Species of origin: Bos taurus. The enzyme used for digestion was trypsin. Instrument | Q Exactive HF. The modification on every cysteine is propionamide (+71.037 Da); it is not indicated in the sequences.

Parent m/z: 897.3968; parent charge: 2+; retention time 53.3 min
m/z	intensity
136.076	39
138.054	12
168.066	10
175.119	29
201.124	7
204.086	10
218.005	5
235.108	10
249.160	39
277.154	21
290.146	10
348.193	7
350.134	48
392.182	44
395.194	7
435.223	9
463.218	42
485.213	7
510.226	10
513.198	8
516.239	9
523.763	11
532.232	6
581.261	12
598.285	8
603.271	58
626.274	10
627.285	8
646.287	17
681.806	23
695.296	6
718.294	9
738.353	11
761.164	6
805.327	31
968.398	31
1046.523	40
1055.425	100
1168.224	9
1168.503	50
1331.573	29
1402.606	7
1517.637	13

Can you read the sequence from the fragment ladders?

The precursor at m/z 897.3968 with charge 2+ has a neutral mass of 1792.779 Da.

From the C-terminus, the y series, with water plus one proton (19.018) as its origin:
y1 175.119: +156.101 = R
y2 290.146: +115.027 = D
y4 516.239: +226.093 = a gap consistent with E + P
y5 603.271: +87.032 = S
y6 718.294: +115.023 = D
y7 805.327: +87.033 = S
y8 968.398: +163.071 = Y
y9 1055.425: +87.027 = S
y10 1168.503: +113.078 = L/I
y11 1331.573: +163.070 = Y
y12 1402.606: +71.033 = A
y13 1517.637: +115.031 = D
Delta (MH+ - last y): 276.15 = a gap consistent with L/I + Y

b ladder from the N-terminus, baseline proton = 1.007:
b2 277.154: +276.147 = a gap consistent with L/I + Y
b3 392.182: +115.028 = D
b4 463.218: +71.036 = A
b5 626.274: +163.056 = Y

That gives <gap 276.147>DAYLSYSDS<gap 226.093>DR; these steps do not settle the rest. Each L may be isoleucine.

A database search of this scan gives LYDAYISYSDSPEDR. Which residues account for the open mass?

LY accounts for the 276.147 gap (calc. 276.147).
PE accounts for the 226.093 gap (calc. 226.095).
Peptide mass: 1792.779 Da (calculated).

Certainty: 99%
Fragment assignments: 136.08 [imm(Y)]; 175.12 [y(1)]; 201.12 [IS internal]; 235.11 [AY internal]; 249.16 [a(2)]; 277.15 [b(2)]; 290.15 [y(2)]; 348.19 [AYI internal]; 350.13 [YDA internal]; 392.18 [b(3)]; 435.22 [a(4)]; 463.22 [b(4)]; 513.20 [YDAY internal]; 516.24 [y(4)]; 598.29 [a(5)]; 603.27 [y(5)]; 626.27 [b(5)]; 718.29 [y(6)]; 805.33 [y(7)]; 968.40 [y(8)]; 1055.43 [y(9)]; 1168.50 [y(10)]; 1331.57 [y(11)]; 1402.61 [y(12)]; 1517.64 [y(13)]